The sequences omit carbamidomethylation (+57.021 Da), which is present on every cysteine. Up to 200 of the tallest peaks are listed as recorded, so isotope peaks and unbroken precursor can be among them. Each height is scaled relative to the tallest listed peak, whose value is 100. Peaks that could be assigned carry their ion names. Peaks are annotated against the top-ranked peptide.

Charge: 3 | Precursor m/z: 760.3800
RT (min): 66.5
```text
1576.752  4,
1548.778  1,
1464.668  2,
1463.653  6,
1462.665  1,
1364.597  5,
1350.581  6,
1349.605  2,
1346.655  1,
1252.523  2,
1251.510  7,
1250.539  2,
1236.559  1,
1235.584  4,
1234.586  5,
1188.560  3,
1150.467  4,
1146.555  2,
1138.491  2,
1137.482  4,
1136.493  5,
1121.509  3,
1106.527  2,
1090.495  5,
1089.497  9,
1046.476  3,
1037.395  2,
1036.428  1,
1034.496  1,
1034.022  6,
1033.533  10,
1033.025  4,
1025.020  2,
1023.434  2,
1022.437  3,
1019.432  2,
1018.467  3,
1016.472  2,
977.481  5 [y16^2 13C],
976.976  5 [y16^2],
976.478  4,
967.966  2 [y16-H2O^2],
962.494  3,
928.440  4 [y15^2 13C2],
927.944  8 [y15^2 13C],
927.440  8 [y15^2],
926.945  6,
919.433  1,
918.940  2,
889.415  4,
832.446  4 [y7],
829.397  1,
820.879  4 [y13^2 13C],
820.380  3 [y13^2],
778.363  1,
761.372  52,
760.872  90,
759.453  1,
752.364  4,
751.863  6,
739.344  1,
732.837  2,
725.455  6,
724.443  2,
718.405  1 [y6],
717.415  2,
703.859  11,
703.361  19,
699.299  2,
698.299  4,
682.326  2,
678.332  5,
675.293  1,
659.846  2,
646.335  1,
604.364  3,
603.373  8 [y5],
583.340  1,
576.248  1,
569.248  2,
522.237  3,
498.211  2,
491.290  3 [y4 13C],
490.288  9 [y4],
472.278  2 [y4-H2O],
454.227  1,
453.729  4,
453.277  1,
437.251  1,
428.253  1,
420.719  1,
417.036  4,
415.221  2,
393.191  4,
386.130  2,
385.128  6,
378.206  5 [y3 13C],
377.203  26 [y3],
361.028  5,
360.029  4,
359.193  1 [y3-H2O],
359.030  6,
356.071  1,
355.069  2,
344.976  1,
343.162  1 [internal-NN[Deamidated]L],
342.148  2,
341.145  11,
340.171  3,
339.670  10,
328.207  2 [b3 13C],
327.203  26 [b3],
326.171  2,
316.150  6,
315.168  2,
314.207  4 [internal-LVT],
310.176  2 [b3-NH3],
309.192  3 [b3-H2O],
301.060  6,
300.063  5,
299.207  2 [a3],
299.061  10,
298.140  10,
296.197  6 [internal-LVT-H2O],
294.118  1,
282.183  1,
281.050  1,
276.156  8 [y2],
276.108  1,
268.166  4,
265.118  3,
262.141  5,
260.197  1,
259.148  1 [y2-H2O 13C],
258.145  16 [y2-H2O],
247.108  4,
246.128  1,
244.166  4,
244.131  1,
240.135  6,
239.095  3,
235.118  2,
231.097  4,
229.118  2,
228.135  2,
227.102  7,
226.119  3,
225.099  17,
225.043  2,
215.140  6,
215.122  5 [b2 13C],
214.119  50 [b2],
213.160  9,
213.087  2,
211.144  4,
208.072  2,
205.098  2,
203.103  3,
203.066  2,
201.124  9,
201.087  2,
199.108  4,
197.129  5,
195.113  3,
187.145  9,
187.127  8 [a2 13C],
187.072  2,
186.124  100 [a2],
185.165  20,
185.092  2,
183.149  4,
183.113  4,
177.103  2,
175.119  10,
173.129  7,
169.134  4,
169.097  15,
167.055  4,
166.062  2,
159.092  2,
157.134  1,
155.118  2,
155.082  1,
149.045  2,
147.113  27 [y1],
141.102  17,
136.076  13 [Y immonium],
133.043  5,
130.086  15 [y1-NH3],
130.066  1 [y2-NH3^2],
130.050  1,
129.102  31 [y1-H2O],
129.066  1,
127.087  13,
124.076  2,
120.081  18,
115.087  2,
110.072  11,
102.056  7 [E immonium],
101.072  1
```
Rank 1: NVLVTLYERDEDNN[Deamidated]LLTEK (prob. 55%); alternatively NVLVTLYERDEDN[Deamidated]NLLTEK (prob. 30%)
Observed mass: 2278.118 Da

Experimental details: The biological material was derived from Homo sapiens. Sample details: strain: HUVEC (primary human umbilical vein endothelial cells); material: cell culture supernatant (secretome); treatment: interleukin-1 beta; method: shotgun LC-MS/MS, Q Exactive. The protein sample was treated with trypsin for digestion. Precursors were fragmented using HCD.